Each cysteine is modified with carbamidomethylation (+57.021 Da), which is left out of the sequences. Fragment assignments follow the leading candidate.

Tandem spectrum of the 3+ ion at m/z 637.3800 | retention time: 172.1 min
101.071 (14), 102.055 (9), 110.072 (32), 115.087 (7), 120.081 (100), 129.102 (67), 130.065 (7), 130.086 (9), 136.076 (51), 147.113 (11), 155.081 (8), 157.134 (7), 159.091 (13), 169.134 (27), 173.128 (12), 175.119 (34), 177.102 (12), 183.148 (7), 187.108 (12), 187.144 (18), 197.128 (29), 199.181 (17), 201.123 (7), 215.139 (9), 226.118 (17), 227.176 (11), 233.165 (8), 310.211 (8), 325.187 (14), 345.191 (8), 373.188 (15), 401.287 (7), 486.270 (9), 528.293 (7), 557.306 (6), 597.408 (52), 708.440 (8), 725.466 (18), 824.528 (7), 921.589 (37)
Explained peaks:
101.071	immonium Q
120.081	immonium F
175.119	y1
226.118	internal PGA
310.211	internal PVL
325.187	internal PVQ
373.188	internal PGAF
401.287	y3
486.270	b10-NH3 2+
557.306	internal PGAFIA
597.408	y5
708.440	y6-NH3
725.466	y6
824.528	y7
921.589	y8
Best candidate: FKPGAFIAGVPVQPVLIR with an M+1 precursor (prob. 90%)
Mods: none
Calculated monoisotopic mass: 1908.1349 Da
Matched intensity: 46%
Protein: Lysophospholipid acyltransferase LPCAT4 (LPCAT4, Q643R3)
Neutral mass: 1909.118 Da (M+1 peak)
Order not fixed by the main ion series: F1-V10, P14-V15

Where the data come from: Sampled organism(s): Homo sapiens. Proteins were digested with trypsin. Tandem mass spectra were obtained by HCD.